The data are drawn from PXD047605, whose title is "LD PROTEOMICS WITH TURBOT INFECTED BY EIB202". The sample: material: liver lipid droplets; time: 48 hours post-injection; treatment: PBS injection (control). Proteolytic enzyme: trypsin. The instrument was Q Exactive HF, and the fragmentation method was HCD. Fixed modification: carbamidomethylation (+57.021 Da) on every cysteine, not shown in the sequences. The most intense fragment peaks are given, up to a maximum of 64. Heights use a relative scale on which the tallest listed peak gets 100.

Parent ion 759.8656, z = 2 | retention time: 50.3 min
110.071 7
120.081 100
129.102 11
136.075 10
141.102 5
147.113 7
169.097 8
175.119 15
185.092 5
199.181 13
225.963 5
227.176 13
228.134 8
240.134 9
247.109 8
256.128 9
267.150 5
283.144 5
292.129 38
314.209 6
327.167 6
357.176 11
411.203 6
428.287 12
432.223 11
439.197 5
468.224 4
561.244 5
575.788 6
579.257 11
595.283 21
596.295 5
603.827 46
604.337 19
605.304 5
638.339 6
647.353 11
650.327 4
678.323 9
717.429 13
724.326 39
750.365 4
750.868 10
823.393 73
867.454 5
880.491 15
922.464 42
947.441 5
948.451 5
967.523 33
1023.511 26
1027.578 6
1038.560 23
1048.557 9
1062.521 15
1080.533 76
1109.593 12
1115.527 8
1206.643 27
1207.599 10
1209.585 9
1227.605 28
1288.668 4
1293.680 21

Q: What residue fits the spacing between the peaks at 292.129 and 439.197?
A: The gap is 147.068, which matches phenylalanine (F), residue mass 147.068.

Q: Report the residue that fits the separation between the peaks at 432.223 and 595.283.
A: The residue mass of tyrosine (Y) is 163.063, which matches the gap of 163.060.

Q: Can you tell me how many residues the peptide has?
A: 14 residues.

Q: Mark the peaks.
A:
- imm(F), 120.081
- imm(Y), 136.075
- y1, 175.119
- b3, 292.129
- a4, 411.203
- y4, 432.223
- b4, 439.197
- b6-H2O, 579.257
- y5, 595.283
- y11-H2O++, 605.304
- b7-H2O, 678.323
- y6, 724.326
- y7, 823.393
- y8, 922.464
- y9, 1023.511
- y10-H2O, 1062.521
- y10, 1080.533
- y11-H2O, 1209.585
- y11, 1227.605

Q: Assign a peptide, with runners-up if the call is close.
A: SGFFGTVVEYGAER [99%]

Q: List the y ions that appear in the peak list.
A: y1, y4, y5, y6, y7, y8, y9, y10 and y11.

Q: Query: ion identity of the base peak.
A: Identity of m/z 120.081: imm(F) - the immonium ion of phenylalanine.